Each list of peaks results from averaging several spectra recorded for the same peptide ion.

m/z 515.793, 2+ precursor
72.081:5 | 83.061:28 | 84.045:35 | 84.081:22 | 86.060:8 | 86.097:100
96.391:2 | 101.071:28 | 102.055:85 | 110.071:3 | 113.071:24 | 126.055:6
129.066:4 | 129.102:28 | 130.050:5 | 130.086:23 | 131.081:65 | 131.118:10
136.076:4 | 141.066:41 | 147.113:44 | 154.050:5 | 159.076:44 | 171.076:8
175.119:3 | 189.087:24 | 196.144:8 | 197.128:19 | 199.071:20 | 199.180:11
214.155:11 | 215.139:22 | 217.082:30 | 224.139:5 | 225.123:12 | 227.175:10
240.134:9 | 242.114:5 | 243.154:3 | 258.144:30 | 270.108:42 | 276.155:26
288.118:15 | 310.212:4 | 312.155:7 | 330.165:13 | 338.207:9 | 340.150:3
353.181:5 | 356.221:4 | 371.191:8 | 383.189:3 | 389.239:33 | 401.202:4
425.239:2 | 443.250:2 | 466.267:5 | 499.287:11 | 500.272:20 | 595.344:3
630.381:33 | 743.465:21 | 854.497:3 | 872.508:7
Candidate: ASELLQIEK (99%)
Elemental formula: C45H79N11O16; Calculated mass: 1029.5706 Da
Marked peaks: 147.113: y1, 276.155: y2, 389.239: y3, 630.381: y5, 743.465: y6, 872.508: y7, 159.076: b2, 288.118: b3, 401.202: b4, 129.102: y1-H2O, 130.086: y1-NH3, 258.144: y2-H2O, 499.287: y4-H2O, 500.272: y4-NH3, 854.497: y7-H2O, 141.066: b2-H2O, 270.108: b3-H2O, 383.189: b4-H2O, 131.081: a2, 189.087: internal-SE-CO, 199.071: internal-SE-H2O, 199.180: internal-LL-CO, 217.082: internal-SE, 227.175: internal-LL, 312.155: internal-SEL-H2O, 330.165: internal-SEL, 338.207: internal-ELL-H2O, 353.181: internal-QIE-H2O, 356.221: internal-ELL, 371.191: internal-QIE, 443.250: internal-SELL, 84.045: imm. E-H2O, 84.081: imm. K-NH3, 86.097: imm. L/I, 101.071: imm. Q, 102.055: imm. E

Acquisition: Source species: Escherichia coli. The fragmentation method was HCD.